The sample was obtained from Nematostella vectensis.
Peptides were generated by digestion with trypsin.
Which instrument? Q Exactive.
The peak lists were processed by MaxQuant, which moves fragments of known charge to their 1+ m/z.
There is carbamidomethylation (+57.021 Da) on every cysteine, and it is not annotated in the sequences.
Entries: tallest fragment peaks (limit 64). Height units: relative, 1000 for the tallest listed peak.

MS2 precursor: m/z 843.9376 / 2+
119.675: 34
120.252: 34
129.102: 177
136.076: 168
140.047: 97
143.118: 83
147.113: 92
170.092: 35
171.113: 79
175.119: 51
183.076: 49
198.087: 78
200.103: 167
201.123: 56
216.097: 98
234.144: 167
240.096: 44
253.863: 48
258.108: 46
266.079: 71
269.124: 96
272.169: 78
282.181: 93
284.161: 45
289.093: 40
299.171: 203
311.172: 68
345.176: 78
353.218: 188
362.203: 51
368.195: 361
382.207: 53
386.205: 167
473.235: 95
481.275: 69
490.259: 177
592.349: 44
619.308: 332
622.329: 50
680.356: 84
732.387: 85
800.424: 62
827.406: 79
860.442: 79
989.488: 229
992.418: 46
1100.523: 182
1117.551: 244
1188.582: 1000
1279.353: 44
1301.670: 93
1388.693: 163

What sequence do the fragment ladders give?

In neutral form, the 2+ precursor at m/z 843.9376 has a mass of 1685.861 Da.

y ladder, read from the C-terminal end, beginning with water plus a proton (19.018):
y1 147.113: +128.095 = K
y2 234.144: +87.031 = S
y3 362.203: +128.059 = Q
y4 490.259: +128.056 = Q
y5 619.308: +129.049 = E
y6 732.387: +113.079 = L/I
y7 860.442: +128.055 = Q
y8 989.488: +129.046 = E
y9 1117.551: +128.063 = Q
y10 1188.582: +71.031 = A
y11 1301.670: +113.088 = L/I
y12 1388.693: +87.023 = S
Difference between MH+ and the last y ion: 298.17 = a stretch that the mass alone does not identify

Reading the b ions from the N-terminus, with a proton (1.007) as the start:
b2 171.113: +170.106 = a gap consistent with A + V, or G + L/I
b3 299.171: +128.058 = Q
b4 386.205: +87.034 = S

So far the sequence reads <170.106>QSLAQEQLEQQSK, with masses in place of the unread parts. Mass does not tell L from I, so L stands for either.

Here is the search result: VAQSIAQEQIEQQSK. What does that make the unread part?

170.106 Da is VA, whose residues add up to 170.106.
Calculated mass 1685.858 Da; observed 1685.861 Da.

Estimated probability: 99%
Labelled peaks: [(129.102, "y1-H2O"), (143.118, "a2"), (147.113, "y1"), (171.113, "b2"), (198.087, "internal QS-H2O"), (200.103, "internal AQ"), (201.123, "internal SI"), (216.097, "internal QS"), (234.144, "y2"), (240.096, "internal QE-H2O"), (258.108, "internal QE"), (299.171, "b3"), (345.176, "y3-NH3"), (362.203, "y3"), (368.195, "b4-H2O"), (386.205, "b4"), (473.235, "y4-NH3"), (481.275, "b5-H2O"), (490.259, "y4"), (619.308, "y5"), (732.387, "y6"), (860.442, "y7"), (989.488, "y8"), (1100.523, "y9-NH3"), (1117.551, "y9"), (1188.582, "y10"), (1301.670, "y11"), (1388.693, "y12")]